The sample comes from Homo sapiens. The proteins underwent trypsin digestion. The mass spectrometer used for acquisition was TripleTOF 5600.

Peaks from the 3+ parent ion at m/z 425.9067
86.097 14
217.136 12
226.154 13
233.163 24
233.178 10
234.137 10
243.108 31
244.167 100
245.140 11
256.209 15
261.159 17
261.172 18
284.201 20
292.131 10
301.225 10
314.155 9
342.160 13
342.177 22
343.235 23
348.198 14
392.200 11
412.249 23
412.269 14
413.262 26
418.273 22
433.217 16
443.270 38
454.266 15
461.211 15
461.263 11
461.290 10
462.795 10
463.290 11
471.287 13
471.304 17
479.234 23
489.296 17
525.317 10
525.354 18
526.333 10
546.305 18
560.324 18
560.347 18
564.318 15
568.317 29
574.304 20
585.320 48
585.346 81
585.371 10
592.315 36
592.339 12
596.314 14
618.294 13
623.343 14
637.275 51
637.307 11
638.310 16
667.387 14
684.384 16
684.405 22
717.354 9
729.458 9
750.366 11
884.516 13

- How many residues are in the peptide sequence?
  Residue count: 11.

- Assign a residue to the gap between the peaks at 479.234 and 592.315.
  Measured gap 113.081 versus residue mass 113.084: a match to leucine or isoleucine (L/I).

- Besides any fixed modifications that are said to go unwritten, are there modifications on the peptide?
  Modifications to report: none.

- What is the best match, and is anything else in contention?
  FLMSLVNQVPK
Reliability: 99%

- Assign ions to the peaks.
  L/I immonium 86.097 | y2-H2O 226.154 | a2 233.163 | y2 244.167 | b2 261.159 | int(VNQ) 342.177 | y3 343.235 | b3 392.200 | y4-NH3 454.266 | y4 471.287 | b4 479.234 | a5 564.318 | y5-NH3 568.317 | b5-H2O 574.304 | y5 585.346 | b5 592.315 | y6-NH3 667.387 | y6 684.405 | y8 884.516

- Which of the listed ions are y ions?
  y2, y3, y4, y5, y6 and y8.

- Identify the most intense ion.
  The annotation at m/z 244.167 is y2, which stands for the last 2 residues (PK), charge 1+.

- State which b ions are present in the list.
  b2, b3, b4 and b5.